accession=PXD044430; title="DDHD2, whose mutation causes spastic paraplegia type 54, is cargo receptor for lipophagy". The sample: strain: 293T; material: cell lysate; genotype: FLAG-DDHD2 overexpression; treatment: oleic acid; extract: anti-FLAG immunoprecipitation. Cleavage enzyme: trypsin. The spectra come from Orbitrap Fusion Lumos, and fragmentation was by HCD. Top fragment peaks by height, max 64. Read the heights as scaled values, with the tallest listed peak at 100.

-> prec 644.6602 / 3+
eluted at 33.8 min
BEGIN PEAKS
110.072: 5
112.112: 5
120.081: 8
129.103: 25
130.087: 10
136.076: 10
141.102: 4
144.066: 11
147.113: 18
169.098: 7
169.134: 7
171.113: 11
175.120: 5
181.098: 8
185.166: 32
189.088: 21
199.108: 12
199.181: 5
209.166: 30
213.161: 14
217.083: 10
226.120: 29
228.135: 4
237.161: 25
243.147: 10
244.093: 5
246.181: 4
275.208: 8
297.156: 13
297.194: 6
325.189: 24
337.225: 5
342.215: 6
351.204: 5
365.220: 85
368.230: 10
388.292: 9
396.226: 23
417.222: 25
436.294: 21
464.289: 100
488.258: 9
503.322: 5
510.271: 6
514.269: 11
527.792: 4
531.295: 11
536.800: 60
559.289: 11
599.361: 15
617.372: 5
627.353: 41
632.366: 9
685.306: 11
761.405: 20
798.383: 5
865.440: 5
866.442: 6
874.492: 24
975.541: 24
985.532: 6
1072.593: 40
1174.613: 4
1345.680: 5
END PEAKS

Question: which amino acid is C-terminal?
Residue: lysine (K).

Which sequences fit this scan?
IVMDQGDTPTLEEDLKK
Certainty: 0.99
Not ruled out: none in contention

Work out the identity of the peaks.
536.800 → y9++
1072.593 → y9
185.166 → a2
129.103 → y1-H2O
975.541 → y8
874.492 → y7
761.405 → y6
147.113 → y1
213.161 → b2
685.306 → internal PTLEED
130.087 → y1-NH3
632.366 → y5
388.292 → y3
275.208 → y2
1345.680 → y12
503.322 → y4
527.792 → y9-H2O++

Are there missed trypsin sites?
1 altogether: after K16.